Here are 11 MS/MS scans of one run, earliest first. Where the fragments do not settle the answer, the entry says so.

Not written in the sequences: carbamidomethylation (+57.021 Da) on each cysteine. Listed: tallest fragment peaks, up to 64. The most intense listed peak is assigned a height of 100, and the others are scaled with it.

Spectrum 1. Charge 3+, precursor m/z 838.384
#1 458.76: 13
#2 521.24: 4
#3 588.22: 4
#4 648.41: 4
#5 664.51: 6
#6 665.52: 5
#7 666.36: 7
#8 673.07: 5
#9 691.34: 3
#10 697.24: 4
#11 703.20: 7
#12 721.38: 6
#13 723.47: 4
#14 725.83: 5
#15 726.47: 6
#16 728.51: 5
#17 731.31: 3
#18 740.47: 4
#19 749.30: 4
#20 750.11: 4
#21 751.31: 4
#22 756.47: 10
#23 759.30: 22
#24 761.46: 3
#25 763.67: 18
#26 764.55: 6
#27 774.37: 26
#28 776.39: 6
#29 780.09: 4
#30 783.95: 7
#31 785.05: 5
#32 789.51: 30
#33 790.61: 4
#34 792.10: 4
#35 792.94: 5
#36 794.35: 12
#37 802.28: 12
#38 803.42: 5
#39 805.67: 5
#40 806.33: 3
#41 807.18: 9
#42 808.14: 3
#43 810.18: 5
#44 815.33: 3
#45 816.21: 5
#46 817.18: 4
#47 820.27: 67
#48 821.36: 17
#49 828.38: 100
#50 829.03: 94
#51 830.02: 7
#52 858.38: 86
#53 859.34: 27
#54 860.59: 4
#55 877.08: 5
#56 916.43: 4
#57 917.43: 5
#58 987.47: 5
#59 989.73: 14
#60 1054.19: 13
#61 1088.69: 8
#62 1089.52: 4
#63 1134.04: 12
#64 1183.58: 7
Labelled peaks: {"761.46": "y6", "858.38": "y7", "987.47": "y8", "916.43": "b8", "458.76": "b8^2", "728.51": "b13^2", "763.67": "b14^2", "828.38": "b15^2", "877.08": "b16^2", "989.73": "b18^2", "1134.04": "b20^2", "756.47": "b20^3", "1183.58": "b21^2", "789.51": "b21^3", "1054.19": "y19^2 or b19^2", "859.34": "y7 13C"}
Peptide candidates:
- RHLATHAEPGQEQAEPPQECVE, probability 0.90
Modifications: only the fixed ones | Formula: C104H161N33O38S | Stretches of unproven order: R1-E8, P9-Q13, P17-Q18, E19-C20

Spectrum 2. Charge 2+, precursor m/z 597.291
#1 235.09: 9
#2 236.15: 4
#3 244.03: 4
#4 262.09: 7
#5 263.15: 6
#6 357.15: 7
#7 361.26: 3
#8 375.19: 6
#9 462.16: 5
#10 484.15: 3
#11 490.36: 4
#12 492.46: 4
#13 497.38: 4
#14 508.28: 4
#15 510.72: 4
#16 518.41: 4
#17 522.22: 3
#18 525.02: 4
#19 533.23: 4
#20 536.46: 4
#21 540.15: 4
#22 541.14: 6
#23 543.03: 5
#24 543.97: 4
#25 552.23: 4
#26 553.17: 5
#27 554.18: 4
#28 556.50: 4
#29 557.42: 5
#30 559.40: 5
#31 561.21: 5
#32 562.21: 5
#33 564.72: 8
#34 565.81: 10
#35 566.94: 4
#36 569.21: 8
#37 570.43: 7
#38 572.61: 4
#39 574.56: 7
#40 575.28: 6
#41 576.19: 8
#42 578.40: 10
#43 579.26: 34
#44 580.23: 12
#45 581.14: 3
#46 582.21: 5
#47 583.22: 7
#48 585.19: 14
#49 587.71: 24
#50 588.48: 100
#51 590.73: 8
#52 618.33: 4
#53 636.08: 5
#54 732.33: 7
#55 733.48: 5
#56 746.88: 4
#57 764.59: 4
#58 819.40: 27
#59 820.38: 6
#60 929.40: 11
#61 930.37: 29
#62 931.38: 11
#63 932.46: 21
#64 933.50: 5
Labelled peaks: {"361.26": "y3", "490.36": "y4", "618.33": "y5", "732.33": "y6", "819.40": "y7", "932.46": "y8", "262.09": "b2", "375.19": "b3", "462.16": "b4", "576.19": "b5", "244.03": "b2-H2O", "357.15": "b3-H2O", "588.48": "p-H2O^2", "820.38": "y7 13C", "933.50": "y8 13C"}
Peptide candidates:
- CTISNQETIK, probability 0.90
Modifications: only the fixed ones | Formula: C48H84N14O19S | Stretches of unproven order: C1-T2, T8-K10

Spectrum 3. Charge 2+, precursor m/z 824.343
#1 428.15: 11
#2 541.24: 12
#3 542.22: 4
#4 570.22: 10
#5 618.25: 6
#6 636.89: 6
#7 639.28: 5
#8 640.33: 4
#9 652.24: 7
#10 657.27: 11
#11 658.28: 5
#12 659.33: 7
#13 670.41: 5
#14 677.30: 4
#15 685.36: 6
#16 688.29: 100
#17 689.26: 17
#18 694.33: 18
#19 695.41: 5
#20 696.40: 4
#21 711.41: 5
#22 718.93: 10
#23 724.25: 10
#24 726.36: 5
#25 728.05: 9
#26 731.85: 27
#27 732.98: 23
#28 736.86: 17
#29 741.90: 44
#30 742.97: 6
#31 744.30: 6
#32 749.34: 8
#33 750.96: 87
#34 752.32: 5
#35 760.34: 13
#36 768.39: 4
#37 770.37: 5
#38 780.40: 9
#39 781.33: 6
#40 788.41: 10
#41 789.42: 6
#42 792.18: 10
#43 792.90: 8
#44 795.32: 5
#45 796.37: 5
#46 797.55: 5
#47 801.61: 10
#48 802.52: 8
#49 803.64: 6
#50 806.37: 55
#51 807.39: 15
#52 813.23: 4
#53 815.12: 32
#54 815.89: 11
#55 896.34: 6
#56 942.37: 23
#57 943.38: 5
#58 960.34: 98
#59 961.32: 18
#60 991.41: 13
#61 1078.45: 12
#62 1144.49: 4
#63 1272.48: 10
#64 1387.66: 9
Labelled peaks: {"688.29": "y6", "991.41": "y9", "1078.45": "y10", "570.22": "b5", "657.27": "b6", "744.30": "b7", "960.34": "b9", "1144.49": "b11", "1272.48": "b12", "1387.66": "b13", "694.33": "b13^2", "750.96": "b14^2", "639.28": "b6-H2O", "726.36": "b7-H2O", "813.23": "b8-H2O", "942.37": "b9-H2O", "741.90": "b14-H2O^2", "815.12": "p-H2O^2", "658.28": "b6 13C", "689.26": "y6 13C", "961.32": "b9 13C"}
Peptide candidates:
- GHM[Oxidation]DLSSSEPSQDIE, probability 0.99
Modifications: oxidation on M3 | Formula: C65H102N18O30S | Stretches of unproven order: G1-L5, S8-E9, P10-S11

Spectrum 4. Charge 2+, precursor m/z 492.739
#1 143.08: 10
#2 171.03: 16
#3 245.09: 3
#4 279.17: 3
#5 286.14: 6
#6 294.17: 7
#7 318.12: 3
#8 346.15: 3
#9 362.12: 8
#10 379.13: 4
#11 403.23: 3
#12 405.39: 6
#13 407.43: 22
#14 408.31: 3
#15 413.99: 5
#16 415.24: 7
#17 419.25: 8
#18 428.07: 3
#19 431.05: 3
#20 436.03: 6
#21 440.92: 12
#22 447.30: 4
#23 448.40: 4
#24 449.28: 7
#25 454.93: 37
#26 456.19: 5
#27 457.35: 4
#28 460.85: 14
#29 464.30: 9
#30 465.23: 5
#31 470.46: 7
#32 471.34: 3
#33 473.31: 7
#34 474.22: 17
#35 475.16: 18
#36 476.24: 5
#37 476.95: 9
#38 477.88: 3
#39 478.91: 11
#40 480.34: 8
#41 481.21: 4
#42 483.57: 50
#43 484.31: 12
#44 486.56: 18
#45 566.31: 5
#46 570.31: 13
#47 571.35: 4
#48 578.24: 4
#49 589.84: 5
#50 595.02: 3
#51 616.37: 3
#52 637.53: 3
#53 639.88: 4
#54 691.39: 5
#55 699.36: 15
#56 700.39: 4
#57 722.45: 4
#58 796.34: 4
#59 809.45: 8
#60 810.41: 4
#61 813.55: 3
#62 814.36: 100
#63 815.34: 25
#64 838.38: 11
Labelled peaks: {"294.17": "y2", "570.31": "y4", "699.36": "y5", "814.36": "y6", "464.30": "y7^2", "171.03": "b2", "286.14": "b3", "415.24": "b4", "578.24": "b5", "691.39": "b6", "838.38": "b7", "796.34": "y6-H2O", "143.08": "a2", "407.43": "y3 or y6^2", "483.57": "p-H2O^2", "571.35": "y4 13C", "700.39": "y5 13C", "815.34": "y6 13C"}
Peptide candidates:
- GIDEYLM[Oxidation]K, probability 0.99
Modifications: oxidation on M7 | Formula: C43H69N9O15S | Stretches of unproven order: none

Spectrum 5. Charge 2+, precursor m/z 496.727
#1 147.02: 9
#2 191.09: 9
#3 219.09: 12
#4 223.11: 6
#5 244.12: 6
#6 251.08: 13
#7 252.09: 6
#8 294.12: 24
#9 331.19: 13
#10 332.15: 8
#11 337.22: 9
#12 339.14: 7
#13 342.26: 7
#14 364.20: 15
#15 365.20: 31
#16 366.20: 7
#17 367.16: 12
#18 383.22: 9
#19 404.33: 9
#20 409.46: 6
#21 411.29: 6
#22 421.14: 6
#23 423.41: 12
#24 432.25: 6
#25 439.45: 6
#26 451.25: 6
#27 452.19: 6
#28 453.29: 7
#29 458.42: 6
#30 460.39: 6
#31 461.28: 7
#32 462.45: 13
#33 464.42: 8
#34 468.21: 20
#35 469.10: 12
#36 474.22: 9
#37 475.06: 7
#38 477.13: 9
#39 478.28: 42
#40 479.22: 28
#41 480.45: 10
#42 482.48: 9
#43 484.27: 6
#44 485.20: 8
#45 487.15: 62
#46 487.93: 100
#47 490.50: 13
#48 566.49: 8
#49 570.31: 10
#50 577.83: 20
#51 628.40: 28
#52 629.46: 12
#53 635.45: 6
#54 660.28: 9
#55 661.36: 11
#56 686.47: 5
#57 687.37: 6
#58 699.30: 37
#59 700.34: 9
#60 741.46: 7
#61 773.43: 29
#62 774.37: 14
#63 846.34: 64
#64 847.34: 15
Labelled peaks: {"147.02": "y1", "294.12": "y2", "366.20": "b3", "699.30": "b6", "846.34": "b7", "570.31": "y4 or b5", "487.93": "p-H2O^2", "700.34": "b6 13C", "847.34": "b7 13C"}
Peptide candidates:
- DIHGFEFQ, probability 0.99
Modifications: none | Formula: C46H61N11O14 | Stretches of unproven order: D1-H3, G4-E6

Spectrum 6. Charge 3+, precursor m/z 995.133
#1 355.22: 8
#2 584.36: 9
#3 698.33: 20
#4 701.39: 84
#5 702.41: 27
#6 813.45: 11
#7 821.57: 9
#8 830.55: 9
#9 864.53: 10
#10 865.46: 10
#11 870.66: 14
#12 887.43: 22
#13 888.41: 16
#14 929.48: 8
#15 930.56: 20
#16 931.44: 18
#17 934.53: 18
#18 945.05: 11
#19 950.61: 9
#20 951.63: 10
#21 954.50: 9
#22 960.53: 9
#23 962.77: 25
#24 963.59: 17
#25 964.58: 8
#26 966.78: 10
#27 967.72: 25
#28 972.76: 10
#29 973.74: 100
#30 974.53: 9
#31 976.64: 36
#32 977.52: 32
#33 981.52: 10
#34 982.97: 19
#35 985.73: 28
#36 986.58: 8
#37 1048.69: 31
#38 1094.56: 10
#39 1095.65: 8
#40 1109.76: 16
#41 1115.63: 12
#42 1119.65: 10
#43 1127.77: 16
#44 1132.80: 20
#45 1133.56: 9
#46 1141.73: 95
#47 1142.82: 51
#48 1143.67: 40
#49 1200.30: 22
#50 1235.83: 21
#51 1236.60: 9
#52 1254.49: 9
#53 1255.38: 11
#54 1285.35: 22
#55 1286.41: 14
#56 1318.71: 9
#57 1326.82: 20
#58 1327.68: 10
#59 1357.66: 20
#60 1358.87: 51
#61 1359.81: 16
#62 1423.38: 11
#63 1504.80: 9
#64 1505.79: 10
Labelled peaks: {"701.39": "y6", "887.43": "y7", "1115.63": "y9", "1357.66": "y11", "1504.80": "y12", "821.57": "y13^2", "945.05": "y15^2", "1200.30": "y20^2", "1235.83": "y21^2", "1285.35": "y22^2", "1358.87": "y23^2", "1423.38": "y24^2", "584.36": "b5", "698.33": "b6", "981.52": "b9", "813.45": "b14^2", "870.66": "b15^2", "934.53": "b16^2", "1048.69": "b18^2", "1141.73": "b19^2", "1318.71": "b22^2", "982.97": "b17-H2O^2", "1094.56": "b10 or y18^2", "1254.49": "b11 or b21^2", "702.41": "y6 13C", "888.41": "y7 13C", "1505.79": "y12 13C"}
Peptide candidates:
- HEM[Oxidation]VANPSVLCSHFNQDLWPEQSIK selected as M+1, probability 0.90
Modifications: oxidation on M3 | Formula: C130H196N36O41S2 | Stretches of unproven order: P7-V9, C11-S12, D17-L18, P20-Q22, S23-K25

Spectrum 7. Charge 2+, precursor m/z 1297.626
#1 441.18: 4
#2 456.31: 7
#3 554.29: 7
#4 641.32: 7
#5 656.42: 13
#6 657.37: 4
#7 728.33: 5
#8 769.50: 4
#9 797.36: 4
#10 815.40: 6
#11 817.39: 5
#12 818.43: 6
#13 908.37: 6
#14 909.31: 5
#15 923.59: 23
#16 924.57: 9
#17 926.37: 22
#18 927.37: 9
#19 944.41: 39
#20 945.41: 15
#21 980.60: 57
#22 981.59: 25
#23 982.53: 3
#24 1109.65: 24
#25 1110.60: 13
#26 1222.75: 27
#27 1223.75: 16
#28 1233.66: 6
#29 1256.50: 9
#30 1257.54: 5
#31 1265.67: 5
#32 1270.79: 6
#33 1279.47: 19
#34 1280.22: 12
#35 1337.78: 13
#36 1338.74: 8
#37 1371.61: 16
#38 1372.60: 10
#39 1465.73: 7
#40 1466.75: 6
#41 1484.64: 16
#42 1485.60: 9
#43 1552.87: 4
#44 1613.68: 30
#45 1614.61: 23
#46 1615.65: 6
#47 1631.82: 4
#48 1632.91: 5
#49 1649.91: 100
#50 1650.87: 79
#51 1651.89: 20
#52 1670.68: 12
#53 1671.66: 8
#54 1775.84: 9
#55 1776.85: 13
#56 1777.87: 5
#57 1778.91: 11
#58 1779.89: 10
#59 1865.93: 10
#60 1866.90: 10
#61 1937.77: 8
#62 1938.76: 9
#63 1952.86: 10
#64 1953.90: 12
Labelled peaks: {"456.31": "y4", "656.42": "y6", "769.50": "y7", "923.59": "y9", "980.60": "y10", "1109.65": "y11", "1222.75": "y12", "1337.78": "y13", "1465.73": "y14", "1552.87": "y15", "1649.91": "y16", "1778.91": "y17", "1865.93": "y18", "1952.86": "y19", "441.18": "b4", "554.29": "b5", "641.32": "b6", "728.33": "b7", "815.40": "b8", "944.41": "b9", "1256.50": "b12", "1371.61": "b13", "1484.64": "b14", "1613.68": "b15", "1670.68": "b16", "1937.77": "b19", "1631.82": "y16-H2O", "1632.91": "y16-NH3", "797.36": "b8-H2O", "926.37": "b9-H2O", "657.37": "y6 13C", "924.57": "y9 13C", "927.37": "b9-H2O 13C", "945.41": "b9 13C", "981.59": "y10 13C", "1110.60": "y11 13C", "1223.75": "y12 13C", "1257.54": "b12 13C", "1338.74": "y13 13C", "1372.60": "b13 13C", "1485.60": "b14 13C", "1614.61": "b15 13C", "1650.87": "y16 13C", "1671.66": "b16 13C", "1779.89": "y17 13C", "1866.90": "y18 13C", "1938.76": "b19 13C", "1953.90": "y19 13C"}
Peptide candidates:
- GHMDLSSSEPSQDIEGPGLSILPAR selected as M+1, probability 0.90
Modifications: none | Formula: C109H177N31O40S | Stretches of unproven order: G1-D4, P17-G18, S20-I21, L22-R25

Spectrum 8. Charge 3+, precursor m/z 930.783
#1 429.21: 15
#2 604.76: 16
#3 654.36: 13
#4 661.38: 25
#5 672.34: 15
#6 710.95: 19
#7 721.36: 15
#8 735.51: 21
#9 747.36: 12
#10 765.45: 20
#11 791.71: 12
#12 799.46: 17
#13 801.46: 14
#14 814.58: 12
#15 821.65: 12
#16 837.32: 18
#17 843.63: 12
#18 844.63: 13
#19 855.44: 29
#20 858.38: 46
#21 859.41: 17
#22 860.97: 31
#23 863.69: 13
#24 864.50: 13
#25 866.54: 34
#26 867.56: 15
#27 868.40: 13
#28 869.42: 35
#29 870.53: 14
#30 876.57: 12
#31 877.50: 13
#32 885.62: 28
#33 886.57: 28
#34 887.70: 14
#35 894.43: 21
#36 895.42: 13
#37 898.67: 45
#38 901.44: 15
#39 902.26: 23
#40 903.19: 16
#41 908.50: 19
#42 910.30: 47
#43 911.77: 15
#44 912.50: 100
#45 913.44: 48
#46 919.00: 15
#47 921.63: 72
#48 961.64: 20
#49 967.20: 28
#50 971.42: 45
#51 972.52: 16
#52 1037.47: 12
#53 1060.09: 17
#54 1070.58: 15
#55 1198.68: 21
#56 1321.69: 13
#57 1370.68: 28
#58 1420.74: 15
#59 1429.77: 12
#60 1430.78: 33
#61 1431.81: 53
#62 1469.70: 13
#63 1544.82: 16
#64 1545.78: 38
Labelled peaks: {"672.34": "y5", "801.46": "y6", "858.38": "y7", "971.42": "y8", "1070.58": "y9", "1370.68": "y12", "1469.70": "y13", "735.51": "y13^2", "961.64": "y17^2", "877.50": "y24^3", "869.42": "b8", "604.76": "b11^2", "1321.69": "b12", "661.38": "b12^2", "1420.74": "b13", "710.95": "b13^2", "860.97": "b16^2", "910.30": "b17^2", "967.20": "b18^2", "1060.09": "b20^2", "654.36": "y5-H2O", "901.44": "b17-H2O^2", "1198.68": "y10 or b22^2", "859.41": "y7 13C", "870.53": "b8 13C", "972.52": "y8 13C"}
Peptide candidates:
- CLAGHCGIPELIVN[Deamidated]GQVIGENYGYR, probability 0.80
- CLAGHCGIPELIVNGQ[Deamidated]VIGENYGYR, probability 0.10
These differ only in where the modification sits.

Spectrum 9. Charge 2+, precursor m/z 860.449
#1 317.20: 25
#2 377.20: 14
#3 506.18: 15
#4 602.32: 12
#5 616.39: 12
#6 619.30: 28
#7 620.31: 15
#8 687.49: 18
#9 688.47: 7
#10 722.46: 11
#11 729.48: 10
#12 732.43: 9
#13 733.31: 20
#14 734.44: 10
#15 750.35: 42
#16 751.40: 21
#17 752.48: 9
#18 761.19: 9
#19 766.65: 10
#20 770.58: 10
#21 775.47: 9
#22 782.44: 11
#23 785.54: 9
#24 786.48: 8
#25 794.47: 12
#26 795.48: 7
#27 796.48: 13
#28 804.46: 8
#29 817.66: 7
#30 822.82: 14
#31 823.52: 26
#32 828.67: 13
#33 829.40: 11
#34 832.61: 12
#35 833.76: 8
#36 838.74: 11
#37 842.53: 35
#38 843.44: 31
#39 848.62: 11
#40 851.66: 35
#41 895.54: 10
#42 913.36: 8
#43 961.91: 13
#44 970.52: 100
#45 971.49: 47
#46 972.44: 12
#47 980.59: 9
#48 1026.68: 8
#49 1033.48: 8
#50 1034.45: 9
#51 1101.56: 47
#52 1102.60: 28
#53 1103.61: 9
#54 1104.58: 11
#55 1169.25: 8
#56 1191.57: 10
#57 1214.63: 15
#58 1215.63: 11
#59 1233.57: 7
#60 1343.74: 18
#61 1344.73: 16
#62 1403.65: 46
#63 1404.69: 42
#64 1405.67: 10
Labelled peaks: {"317.20": "y3", "616.39": "y6", "687.49": "y7", "970.52": "y10", "1101.56": "y11", "1214.63": "y12", "1343.74": "y13", "377.20": "b3", "506.18": "b4", "619.30": "b5", "750.35": "b6", "1033.48": "b9", "1104.58": "b10", "1233.57": "b11", "1403.65": "b13", "602.32": "b5-NH3", "733.31": "b6-NH3", "829.40": "b7-H2O", "851.66": "p-H2O^2", "620.31": "b5 13C", "688.47": "y7 13C", "734.44": "b6-NH3 13C", "751.40": "b6 13C", "971.49": "y10 13C", "1102.60": "y11 13C", "1215.63": "y12 13C", "1344.73": "y13 13C", "1404.69": "b13 13C"}
Peptide candidates:
- NYVEIMPSVAEGIKIG, probability 0.99
Modifications: none | Formula: C77H126N18O24S | Stretches of unproven order: N1-V3, P7-V9, G12-I13, K14-G16

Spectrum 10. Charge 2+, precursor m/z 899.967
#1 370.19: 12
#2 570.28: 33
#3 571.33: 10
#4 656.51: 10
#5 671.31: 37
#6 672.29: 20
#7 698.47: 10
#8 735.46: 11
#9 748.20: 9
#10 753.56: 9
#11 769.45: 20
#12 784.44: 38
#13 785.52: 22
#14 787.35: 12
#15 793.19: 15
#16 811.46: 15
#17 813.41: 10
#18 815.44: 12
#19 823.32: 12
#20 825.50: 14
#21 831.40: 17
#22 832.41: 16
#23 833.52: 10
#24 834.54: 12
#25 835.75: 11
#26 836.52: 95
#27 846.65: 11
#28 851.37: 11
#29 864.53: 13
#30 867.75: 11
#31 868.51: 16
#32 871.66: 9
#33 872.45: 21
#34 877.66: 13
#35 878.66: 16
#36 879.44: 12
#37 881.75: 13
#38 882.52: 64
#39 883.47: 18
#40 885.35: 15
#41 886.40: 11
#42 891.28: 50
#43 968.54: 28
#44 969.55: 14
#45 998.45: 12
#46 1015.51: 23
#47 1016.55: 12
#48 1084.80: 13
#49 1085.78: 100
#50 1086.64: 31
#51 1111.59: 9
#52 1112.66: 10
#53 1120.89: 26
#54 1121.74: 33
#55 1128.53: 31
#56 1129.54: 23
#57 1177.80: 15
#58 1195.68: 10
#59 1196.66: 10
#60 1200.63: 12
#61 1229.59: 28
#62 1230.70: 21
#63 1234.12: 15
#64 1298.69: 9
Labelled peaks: {"370.19": "y3", "570.28": "y5", "671.31": "y6", "784.44": "y7", "968.54": "y9", "1195.68": "y11", "831.40": "b7", "1015.51": "b9", "1128.53": "b10", "1229.59": "b11", "813.41": "b7-H2O", "885.35": "b8-NH3", "998.45": "b9-NH3", "1111.59": "b10-NH3", "1298.69": "b12-H2O", "891.28": "p-H2O^2", "571.33": "y5 13C", "672.29": "y6 13C", "785.52": "y7 13C", "969.55": "y9 13C", "1016.55": "b9 13C", "1129.54": "b10 13C", "1230.70": "b11 13C"}
Peptide candidates:
- DVM[Oxidation]LENLALLTSLDVH, probability 0.90
Modifications: oxidation on M3 | Formula: C78H131N19O27S | Stretches of unproven order: D1-E5, N6-L7, A8-L9, S12-L13, D14-H16

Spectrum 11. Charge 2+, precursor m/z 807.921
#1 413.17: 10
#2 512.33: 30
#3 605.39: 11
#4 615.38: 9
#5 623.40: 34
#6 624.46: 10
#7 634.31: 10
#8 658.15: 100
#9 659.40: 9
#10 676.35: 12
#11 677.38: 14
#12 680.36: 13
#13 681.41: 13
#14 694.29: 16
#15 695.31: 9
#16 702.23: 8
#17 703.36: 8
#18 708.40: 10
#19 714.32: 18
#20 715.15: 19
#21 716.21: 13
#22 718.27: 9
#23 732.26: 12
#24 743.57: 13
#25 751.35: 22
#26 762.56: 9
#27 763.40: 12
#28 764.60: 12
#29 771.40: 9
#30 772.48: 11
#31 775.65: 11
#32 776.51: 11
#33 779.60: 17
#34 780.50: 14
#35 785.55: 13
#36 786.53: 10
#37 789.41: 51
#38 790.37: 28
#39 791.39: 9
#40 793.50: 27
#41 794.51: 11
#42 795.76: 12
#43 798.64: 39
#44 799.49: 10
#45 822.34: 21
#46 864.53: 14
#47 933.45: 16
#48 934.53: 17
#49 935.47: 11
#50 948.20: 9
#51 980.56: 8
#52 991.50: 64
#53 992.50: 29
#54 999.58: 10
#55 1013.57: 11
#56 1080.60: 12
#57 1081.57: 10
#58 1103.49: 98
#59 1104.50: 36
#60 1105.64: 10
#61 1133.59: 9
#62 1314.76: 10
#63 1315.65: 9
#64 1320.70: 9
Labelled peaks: {"751.35": "y6", "822.34": "y7", "935.47": "y8", "1103.49": "y10", "512.33": "b5", "680.36": "b7", "793.50": "b8", "864.53": "b9", "1320.70": "b13", "798.64": "p-H2O^2", "794.51": "b8 13C", "1104.50": "y10 13C"}
Peptide candidates:
- LVDAIPALADELVM[Oxidation]E, probability 0.85
Modifications: oxidation on M14 | Formula: C71H119N15O25S | Stretches of unproven order: L1-I5, P6-A7, D10-V13, M14-E15

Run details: MS/MS on Orbitrap Fusion ETD, fragmentation by CID. Fragment masses are of low resolution, good to about 0.5 m/z. The sample consists of synthetic peptides.